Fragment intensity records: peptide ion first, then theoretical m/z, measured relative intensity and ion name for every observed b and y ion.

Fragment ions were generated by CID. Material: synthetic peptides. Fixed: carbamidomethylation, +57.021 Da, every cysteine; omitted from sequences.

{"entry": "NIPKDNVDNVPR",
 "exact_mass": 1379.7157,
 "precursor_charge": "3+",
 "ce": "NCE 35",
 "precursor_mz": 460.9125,
 "peaks": {"175.119": [1, "y1"], "186.124": [1, "y3^2+"], "228.134": [9, "b2"], "243.145": [1, "y4^2+"], "272.172": [1, "y2"], "300.659": [1, "y5^2+"], "325.187": [1, "b3"], "341.680": [1, "b6^2+"], "350.193": [1, "y6^2+"], "371.240": [1, "y3"], "391.214": [1, "b7^2+"], "407.214": [1, "y7^2+"], "448.727": [1, "b8^2+"], "453.282": [1, "b4"], "464.728": [1, "y8^2+"], "485.283": [1, "y4"], "505.749": [1, "b9^2+"], "528.775": [1, "y9^2+"], "555.283": [1, "b10^2+"], "568.309": [2, "b5"], "577.302": [100, "y10^2+"], "600.310": [2, "y5"], "603.809": [1, "b11^2+"], "633.844": [1, "y11^2+"], "682.352": [1, "b6"], "699.378": [1, "y6"], "781.420": [1, "b7"], "813.421": [1, "y7"], "896.447": [1, "b8"], "928.448": [1, "y8"], "1010.490": [1, "b9"], "1056.543": [1, "y9"]}}

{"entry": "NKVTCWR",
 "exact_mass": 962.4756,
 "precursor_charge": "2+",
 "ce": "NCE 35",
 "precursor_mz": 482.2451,
 "peaks": {"175.119": [5, "y1"], "222.134": [1, "b4^2+"], "243.145": [34, "b2"], "302.150": [1, "b5^2+"], "342.214": [36, "b3"], "361.176": [7, "y5^2+"], "361.198": [7, "y2"], "395.189": [5, "b6^2+"], "425.224": [22, "y6^2+"], "443.261": [18, "b4"], "521.229": [10, "y3"], "603.292": [3, "b5"], "622.277": [100, "y4"], "721.345": [99, "y5"], "789.371": [4, "b6"], "849.440": [1, "y6"]}}

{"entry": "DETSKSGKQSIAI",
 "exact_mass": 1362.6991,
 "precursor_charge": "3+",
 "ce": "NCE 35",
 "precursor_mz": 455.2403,
 "peaks": {"132.102": [4, "y1"], "203.139": [9, "y2"], "245.077": [19, "b2"], "281.129": [1, "b5^2+"], "316.223": [1, "y3"], "346.124": [3, "b3"], "353.156": [1, "b7^2+"], "402.235": [6, "y8^2+"], "403.255": [1, "y4"], "417.204": [2, "b8^2+"], "433.157": [2, "b4"], "466.282": [1, "y9^2+"], "481.233": [1, "b9^2+"], "509.798": [11, "y10^2+"], "524.749": [2, "b10^2+"], "531.314": [1, "y5"], "560.322": [81, "y11^2+"], "561.251": [61, "b5"], "581.291": [20, "b11^2+"], "616.810": [100, "b12^2+"], "624.843": [1, "y12^2+"], "648.284": [1, "b6"], "659.409": [1, "y6"], "705.305": [2, "b7"], "716.430": [1, "y7"], "803.462": [1, "y8"], "833.400": [1, "b8"], "931.557": [1, "y9"], "961.458": [1, "b9"], "1018.589": [1, "y10"], "1048.491": [1, "b10"]}}

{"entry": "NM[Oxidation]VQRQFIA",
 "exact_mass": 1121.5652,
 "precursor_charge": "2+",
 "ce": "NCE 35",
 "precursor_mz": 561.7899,
 "peaks": {"203.139": [3, "y2"], "262.086": [2, "b2"], "323.160": [1, "b5^2+"], "350.207": [2, "y3"], "361.154": [2, "b3"], "381.716": [1, "y6^2+"], "387.190": [1, "b6^2+"], "431.251": [1, "y7^2+"], "460.724": [23, "b7^2+"], "478.266": [2, "y4"], "489.213": [2, "b4"], "517.266": [100, "b8^2+"], "634.367": [2, "y5"], "645.314": [2, "b5"], "762.426": [2, "y6"], "773.372": [2, "b6"], "861.494": [3, "y7"], "920.441": [9, "b7"], "1008.530": [1, "y8"], "1033.525": [1, "b8"]}}

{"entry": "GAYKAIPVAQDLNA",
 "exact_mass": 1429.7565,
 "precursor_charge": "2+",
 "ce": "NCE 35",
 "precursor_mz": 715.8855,
 "peaks": {"204.098": [1, "y2"], "292.129": [1, "b3"], "317.182": [1, "y3"], "351.203": [1, "b7^2+"], "420.224": [1, "b4"], "432.209": [3, "y4"], "436.255": [1, "b9^2+"], "491.261": [4, "b5"], "500.285": [1, "b10^2+"], "557.798": [5, "b11^2+"], "560.267": [6, "y5"], "570.325": [2, "y11^2+"], "604.345": [100, "b6"], "614.340": [15, "b12^2+"], "631.305": [11, "y6"], "671.362": [47, "b13^2+"], "687.375": [4, "y13^2+"], "701.398": [4, "b7"], "730.373": [1, "y7"], "800.466": [17, "b8"], "827.426": [94, "y8"], "871.504": [11, "b9"], "940.510": [4, "y9"], "999.562": [9, "b10"], "1011.547": [2, "y10"], "1114.589": [5, "b11"], "1139.642": [1, "y11"], "1227.673": [10, "b12"], "1302.705": [1, "y12"]}}

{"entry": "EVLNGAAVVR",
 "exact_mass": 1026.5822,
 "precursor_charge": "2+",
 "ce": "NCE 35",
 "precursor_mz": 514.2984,
 "peaks": {"175.119": [22, "y1"], "229.118": [37, "b2"], "258.169": [1, "y5^2+"], "274.187": [81, "y2"], "342.202": [20, "b3"], "343.701": [8, "y7^2+"], "373.256": [63, "y3"], "444.293": [100, "y4"], "449.777": [3, "y9^2+"], "456.245": [8, "b4"], "513.267": [1, "b5"], "572.352": [75, "y6"], "584.304": [4, "b6"], "655.341": [3, "b7"], "686.394": [58, "y7"], "754.409": [4, "b8"], "799.478": [47, "y8"], "853.478": [3, "b9"], "898.547": [1, "y9"]}}

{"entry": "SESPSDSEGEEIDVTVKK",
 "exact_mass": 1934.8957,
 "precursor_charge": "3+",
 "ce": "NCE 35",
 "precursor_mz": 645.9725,
 "peaks": {"187.642": [1, "y3^2+"], "217.082": [7, "b2"], "238.166": [1, "y4^2+"], "275.208": [1, "y2"], "287.700": [1, "y5^2+"], "304.114": [4, "b3"], "345.213": [1, "y6^2+"], "374.276": [1, "y3"], "401.755": [1, "y7^2+"], "466.277": [1, "y8^2+"], "475.324": [1, "y4"], "488.199": [1, "b5"], "530.798": [1, "y9^2+"], "559.309": [1, "y10^2+"], "574.392": [20, "y5"], "603.226": [1, "b6"], "623.830": [2, "y11^2+"], "667.346": [2, "y12^2+"], "689.419": [1, "y6"], "690.258": [1, "b7"], "724.859": [1, "y13^2+"], "768.375": [5, "y14^2+"], "802.503": [1, "y7"], "816.902": [49, "y15^2+"], "819.300": [1, "b8"], "860.418": [100, "y16^2+"], "876.322": [1, "b9"], "895.402": [1, "b17^2+"], "931.546": [1, "y8"], "1005.364": [1, "b10"], "1060.589": [1, "y9"], "1117.610": [1, "y10"], "1134.407": [1, "b11"], "1246.652": [1, "y11"], "1333.685": [1, "y12"], "1362.518": [1, "b13"]}}

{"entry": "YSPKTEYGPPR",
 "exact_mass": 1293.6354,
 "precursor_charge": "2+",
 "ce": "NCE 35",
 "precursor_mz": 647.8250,
 "peaks": {"251.103": [2, "b2"], "272.172": [1, "y2"], "289.153": [1, "b5^2+"], "295.158": [1, "y5^2+"], "348.155": [1, "b3"], "369.224": [8, "y3"], "410.203": [1, "y7^2+"], "426.246": [10, "y4"], "435.206": [1, "b7^2+"], "474.251": [4, "y8^2+"], "476.250": [2, "b4"], "512.243": [1, "b9^2+"], "522.777": [100, "y9^2+"], "560.769": [1, "b10^2+"], "566.293": [12, "y10^2+"], "577.298": [3, "b5"], "589.309": [18, "y5"], "706.341": [5, "b6"], "718.352": [11, "y6"], "819.400": [34, "y7"], "869.404": [3, "b7"], "926.425": [4, "b8"], "947.495": [3, "y8"], "1023.478": [1, "b9"], "1044.547": [9, "y9"], "1120.531": [1, "b10"], "1131.579": [1, "y10"]}}

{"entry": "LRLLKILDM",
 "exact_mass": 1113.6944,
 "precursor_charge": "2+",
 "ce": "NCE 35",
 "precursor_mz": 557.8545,
 "peaks": {"265.085": [25, "y2"], "270.192": [8, "b2"], "310.178": [1, "y5^2+"], "312.731": [1, "b5^2+"], "369.273": [30, "b6^2+"], "378.169": [9, "y3"], "383.277": [6, "b3"], "423.262": [1, "y7^2+"], "425.815": [41, "b7^2+"], "483.329": [100, "b8^2+"], "491.253": [8, "y4"], "496.361": [46, "b4"], "501.312": [4, "y8^2+"], "619.348": [9, "y5"], "624.456": [55, "b5"], "732.432": [2, "y6"], "737.540": [59, "b6"], "845.516": [8, "y7"], "850.624": [43, "b7"], "965.651": [4, "b8"], "1001.618": [1, "y8"]}}

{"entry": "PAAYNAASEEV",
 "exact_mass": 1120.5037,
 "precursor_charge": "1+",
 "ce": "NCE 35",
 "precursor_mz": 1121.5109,
 "peaks": {"376.171": [2, "y3"], "403.198": [9, "b4"], "463.203": [5, "y4"], "517.241": [17, "b5"], "534.241": [2, "y5"], "588.278": [27, "b6"], "605.278": [4, "y6"], "659.315": [33, "b7"], "719.321": [14, "y7"], "746.347": [21, "b8"], "875.389": [62, "b9"], "882.384": [11, "y8"], "953.421": [8, "y9"], "1004.432": [100, "b10"]}}